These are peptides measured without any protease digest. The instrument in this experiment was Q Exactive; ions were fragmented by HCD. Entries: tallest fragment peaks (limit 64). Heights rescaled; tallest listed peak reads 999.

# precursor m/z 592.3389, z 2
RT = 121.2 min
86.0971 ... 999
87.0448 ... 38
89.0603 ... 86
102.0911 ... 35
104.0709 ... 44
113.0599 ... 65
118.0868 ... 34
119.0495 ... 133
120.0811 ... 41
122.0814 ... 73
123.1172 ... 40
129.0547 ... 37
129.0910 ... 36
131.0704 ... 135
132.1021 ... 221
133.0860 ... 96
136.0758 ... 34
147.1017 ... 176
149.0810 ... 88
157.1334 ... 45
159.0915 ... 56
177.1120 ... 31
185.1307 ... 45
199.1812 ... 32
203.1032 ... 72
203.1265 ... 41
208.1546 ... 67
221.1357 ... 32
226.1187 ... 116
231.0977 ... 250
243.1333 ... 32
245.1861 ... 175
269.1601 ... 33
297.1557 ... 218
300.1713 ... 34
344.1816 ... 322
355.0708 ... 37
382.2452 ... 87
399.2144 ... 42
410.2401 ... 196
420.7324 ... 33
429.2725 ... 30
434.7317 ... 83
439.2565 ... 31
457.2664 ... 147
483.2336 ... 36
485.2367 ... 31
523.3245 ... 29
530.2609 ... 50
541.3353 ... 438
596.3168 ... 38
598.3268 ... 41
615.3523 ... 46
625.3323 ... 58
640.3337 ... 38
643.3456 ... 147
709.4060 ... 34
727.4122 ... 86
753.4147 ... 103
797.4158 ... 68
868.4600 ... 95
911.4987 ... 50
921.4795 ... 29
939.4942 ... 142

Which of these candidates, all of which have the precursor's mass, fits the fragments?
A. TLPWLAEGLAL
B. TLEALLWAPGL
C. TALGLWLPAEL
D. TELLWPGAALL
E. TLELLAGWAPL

Choose D, TELLWPGAALL. Matches among the b and y ions: 2 for A, 2 for B, 1 for C, 11 for D and 4 for E.

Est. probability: 99%
Assignments: {"Imm-L/I": 86.10, "y(1)": 132.10, "Imm-W": 159.09, "a(2)": 203.10, "PGA internal": 226.12, "b(2)": 231.10, "EL internal": 243.13, "y(2)": 245.19, "PGAA internal": 297.16, "LW internal": 300.17, "b(3)": 344.18, "PGAAL internal": 410.24, "a(4)": 429.27, "b(4)-H2O": 439.26, "b(4)": 457.27, "y(6)": 541.34, "a(5)": 615.35, "b(5)-H2O": 625.33, "b(5)": 643.35, "y(7)": 727.41, "b(7)": 797.42, "b(8)": 868.46, "a(9)": 911.50, "b(9)-H2O": 921.48, "b(9)": 939.49}